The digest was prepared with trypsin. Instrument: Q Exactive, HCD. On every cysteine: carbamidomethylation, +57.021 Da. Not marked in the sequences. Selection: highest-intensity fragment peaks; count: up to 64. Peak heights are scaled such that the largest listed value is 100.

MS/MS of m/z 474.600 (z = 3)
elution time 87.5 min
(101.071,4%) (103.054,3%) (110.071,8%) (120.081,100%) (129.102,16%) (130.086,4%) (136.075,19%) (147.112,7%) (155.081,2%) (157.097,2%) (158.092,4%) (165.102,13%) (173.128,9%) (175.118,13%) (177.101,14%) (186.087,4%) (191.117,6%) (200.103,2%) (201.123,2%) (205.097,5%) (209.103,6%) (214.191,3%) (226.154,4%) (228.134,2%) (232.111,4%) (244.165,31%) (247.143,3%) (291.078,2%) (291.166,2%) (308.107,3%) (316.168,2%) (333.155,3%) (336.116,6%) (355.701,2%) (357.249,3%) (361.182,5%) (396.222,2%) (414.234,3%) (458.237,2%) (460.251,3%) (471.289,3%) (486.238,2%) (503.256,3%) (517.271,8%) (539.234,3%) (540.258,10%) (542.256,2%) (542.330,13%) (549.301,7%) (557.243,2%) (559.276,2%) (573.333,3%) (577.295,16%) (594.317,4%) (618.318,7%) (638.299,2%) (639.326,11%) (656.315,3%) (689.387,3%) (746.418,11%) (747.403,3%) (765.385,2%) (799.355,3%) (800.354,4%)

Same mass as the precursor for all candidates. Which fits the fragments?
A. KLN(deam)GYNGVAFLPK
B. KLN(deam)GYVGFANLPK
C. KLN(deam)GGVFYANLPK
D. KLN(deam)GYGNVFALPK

Best fit: B
Matched b and y ions by option: 5 for A, 9 for B, 6 for C and 5 for D.

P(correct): 95%
Peak labels: y1 (147.112), y2 (244.165), y3 (357.249), y4 (471.289), y5 (542.330), y6 (689.387), y7 (746.418), b4 (414.234), b5 (577.295), y1-H2O (129.102), y1-NH3 (130.086), y2-H2O (226.154), b4-H2O (396.222), a2 (214.191), a5 (549.301), VG internal (157.097), AN-CO internal (158.092), GF-CO internal (177.101), AN internal (186.087), GF internal (205.097), NL internal (228.134), FAN internal (333.155), N(deam)GY internal (336.116), immonium F (120.081), immonium Y (136.075)